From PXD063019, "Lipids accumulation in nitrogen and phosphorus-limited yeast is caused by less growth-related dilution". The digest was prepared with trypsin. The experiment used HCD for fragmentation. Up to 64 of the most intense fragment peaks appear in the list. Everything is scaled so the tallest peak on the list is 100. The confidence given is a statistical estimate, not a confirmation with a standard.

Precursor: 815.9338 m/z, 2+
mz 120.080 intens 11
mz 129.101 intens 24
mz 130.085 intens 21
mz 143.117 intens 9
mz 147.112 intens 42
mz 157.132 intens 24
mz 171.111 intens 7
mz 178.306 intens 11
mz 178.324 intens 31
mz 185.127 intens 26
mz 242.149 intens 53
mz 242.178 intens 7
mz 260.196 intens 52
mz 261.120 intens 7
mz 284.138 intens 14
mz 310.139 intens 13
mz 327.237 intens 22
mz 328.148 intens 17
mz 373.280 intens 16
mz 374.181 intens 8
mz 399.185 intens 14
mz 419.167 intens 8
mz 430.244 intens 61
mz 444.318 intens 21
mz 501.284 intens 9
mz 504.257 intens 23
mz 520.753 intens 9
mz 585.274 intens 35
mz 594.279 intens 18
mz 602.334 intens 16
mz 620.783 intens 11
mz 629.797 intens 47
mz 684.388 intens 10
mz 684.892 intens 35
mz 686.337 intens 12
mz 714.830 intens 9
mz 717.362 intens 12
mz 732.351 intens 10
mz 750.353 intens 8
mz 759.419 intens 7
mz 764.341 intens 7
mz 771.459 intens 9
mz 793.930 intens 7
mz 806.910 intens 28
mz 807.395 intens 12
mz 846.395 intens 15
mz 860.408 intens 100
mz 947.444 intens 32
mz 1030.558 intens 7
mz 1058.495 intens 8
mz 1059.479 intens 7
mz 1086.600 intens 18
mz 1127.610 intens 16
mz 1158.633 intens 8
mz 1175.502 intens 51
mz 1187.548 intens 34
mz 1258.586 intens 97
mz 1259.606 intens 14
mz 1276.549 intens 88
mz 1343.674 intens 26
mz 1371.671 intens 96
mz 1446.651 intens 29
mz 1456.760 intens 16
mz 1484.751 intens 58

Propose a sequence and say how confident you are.
- [Acetyl]-AFSRPMQPTEALLK - almost certain

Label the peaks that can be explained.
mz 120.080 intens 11 immonium F
mz 129.101 intens 24 y1-H2O
mz 130.085 intens 21 y1-NH3
mz 143.117 intens 9 ?
mz 147.112 intens 42 y1
mz 157.132 intens 24 AL-CO internal
mz 171.111 intens 7 ?
mz 178.306 intens 11 ?
mz 178.324 intens 31 ?
mz 185.127 intens 26 AL internal
mz 242.149 intens 53 ?
mz 242.178 intens 7 ?
mz 260.196 intens 52 y2
mz 261.120 intens 7 b2
mz 284.138 intens 14 ?
mz 310.139 intens 13 PTE-H2O internal
mz 327.237 intens 22 ?
mz 328.148 intens 17 PTE internal
mz 373.280 intens 16 y3
mz 374.181 intens 8 ?
mz 399.185 intens 14 PTEA internal
mz 419.167 intens 8 ?
mz 430.244 intens 61 ?
mz 444.318 intens 21 y4
mz 501.284 intens 9 ?
mz 504.257 intens 23 b4
mz 520.753 intens 9 b9-H2O++
mz 585.274 intens 35 b10-H2O++
mz 594.279 intens 18 b10++
mz 602.334 intens 16 ?
mz 620.783 intens 11 b11-H2O++
mz 629.797 intens 47 b11++
mz 684.388 intens 10 ?
mz 684.892 intens 35 ?
mz 686.337 intens 12 b12++
mz 714.830 intens 9 ?
mz 717.362 intens 12 ?
mz 732.351 intens 10 b6
mz 750.353 intens 8 ?
mz 759.419 intens 7 y13++
mz 764.341 intens 7 ?
mz 771.459 intens 9 y7
mz 793.930 intens 7 ?
mz 806.910 intens 28 ?
mz 807.395 intens 12 ?
mz 846.395 intens 15 ?
mz 860.408 intens 100 b7
mz 947.444 intens 32 ?
mz 1030.558 intens 7 y9
mz 1058.495 intens 8 b9
mz 1059.479 intens 7 ?
mz 1086.600 intens 18 ?
mz 1127.610 intens 16 y10
mz 1158.633 intens 8 ?
mz 1175.502 intens 51 ?
mz 1187.548 intens 34 b10
mz 1258.586 intens 97 b11
mz 1259.606 intens 14 ?
mz 1276.549 intens 88 ?
mz 1343.674 intens 26 a12
mz 1371.671 intens 96 b12
mz 1446.651 intens 29 ?
mz 1456.760 intens 16 a13
mz 1484.751 intens 58 b13

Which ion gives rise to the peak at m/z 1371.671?
For m/z 1371.671, the assignment is b12: the first 12 residues (AFSRPMQPTEAL), charge 1+.